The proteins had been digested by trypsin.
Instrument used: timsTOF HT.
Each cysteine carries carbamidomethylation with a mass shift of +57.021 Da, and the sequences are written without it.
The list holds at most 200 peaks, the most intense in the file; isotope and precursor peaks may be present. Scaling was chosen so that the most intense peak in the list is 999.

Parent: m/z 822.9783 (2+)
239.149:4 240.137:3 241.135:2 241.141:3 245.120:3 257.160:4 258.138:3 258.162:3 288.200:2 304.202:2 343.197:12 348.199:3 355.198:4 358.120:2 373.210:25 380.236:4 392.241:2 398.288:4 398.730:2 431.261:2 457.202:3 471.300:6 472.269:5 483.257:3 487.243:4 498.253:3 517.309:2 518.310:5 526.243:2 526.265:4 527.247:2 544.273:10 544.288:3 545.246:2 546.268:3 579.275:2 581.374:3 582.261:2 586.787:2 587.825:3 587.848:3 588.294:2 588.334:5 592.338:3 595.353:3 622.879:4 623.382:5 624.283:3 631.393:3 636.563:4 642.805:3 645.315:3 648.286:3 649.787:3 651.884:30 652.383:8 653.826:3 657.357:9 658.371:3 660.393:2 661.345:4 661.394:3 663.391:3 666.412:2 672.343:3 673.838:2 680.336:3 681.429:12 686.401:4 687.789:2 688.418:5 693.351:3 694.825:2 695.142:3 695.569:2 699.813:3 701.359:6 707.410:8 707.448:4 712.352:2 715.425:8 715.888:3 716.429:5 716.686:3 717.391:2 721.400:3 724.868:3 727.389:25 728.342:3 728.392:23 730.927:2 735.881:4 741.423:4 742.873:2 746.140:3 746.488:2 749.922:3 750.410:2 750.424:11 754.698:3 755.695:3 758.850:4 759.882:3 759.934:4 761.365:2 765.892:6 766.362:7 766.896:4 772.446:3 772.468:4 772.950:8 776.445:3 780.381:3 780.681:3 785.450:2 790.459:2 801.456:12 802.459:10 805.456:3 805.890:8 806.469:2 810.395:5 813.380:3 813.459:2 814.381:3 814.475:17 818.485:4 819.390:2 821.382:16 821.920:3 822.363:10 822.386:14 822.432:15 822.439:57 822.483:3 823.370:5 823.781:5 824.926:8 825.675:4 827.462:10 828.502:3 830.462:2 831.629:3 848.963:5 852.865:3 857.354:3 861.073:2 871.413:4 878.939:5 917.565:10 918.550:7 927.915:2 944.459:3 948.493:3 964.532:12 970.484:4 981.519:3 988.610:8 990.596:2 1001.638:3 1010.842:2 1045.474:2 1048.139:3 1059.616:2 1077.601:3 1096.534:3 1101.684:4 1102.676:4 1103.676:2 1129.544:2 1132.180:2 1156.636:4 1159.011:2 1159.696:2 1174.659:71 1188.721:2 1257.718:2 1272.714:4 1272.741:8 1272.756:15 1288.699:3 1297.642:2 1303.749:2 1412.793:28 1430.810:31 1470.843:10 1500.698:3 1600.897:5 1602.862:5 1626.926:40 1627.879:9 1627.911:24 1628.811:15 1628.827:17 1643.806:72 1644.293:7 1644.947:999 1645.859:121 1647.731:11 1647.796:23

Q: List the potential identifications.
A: {"TIQKPIHVALGNPEK": "99%"}

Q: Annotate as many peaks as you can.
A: 373.210 [y3], 544.273 [y5], 657.357 [y6], 827.462 [y8], 964.532 [y9], 1077.601 [y10], 1174.659 [y11], 587.825 [y11^2], 651.884 [y12^2], 1430.810 [y13], 772.446 [y14^2], 343.197 [b3], 471.300 [b4], 681.429 [b6], 818.485 [b7], 917.565 [b8], 988.610 [b9], 1101.684 [b10], 1272.756 [b12], 749.922 [b14^2], 355.198 [y3-18], 526.265 [y5-18], 527.247 [y5-17], 1059.616 [y10-18], 1156.636 [y11-18], 1412.793 [y13-18], 707.410 [y13-17^2], 801.456 [b7-17], 741.423 [b14-17^2], 814.475 [p-17^2], 1644.947 [p], 652.383 [y12^2 isotope], 802.459 [b7-17 isotope]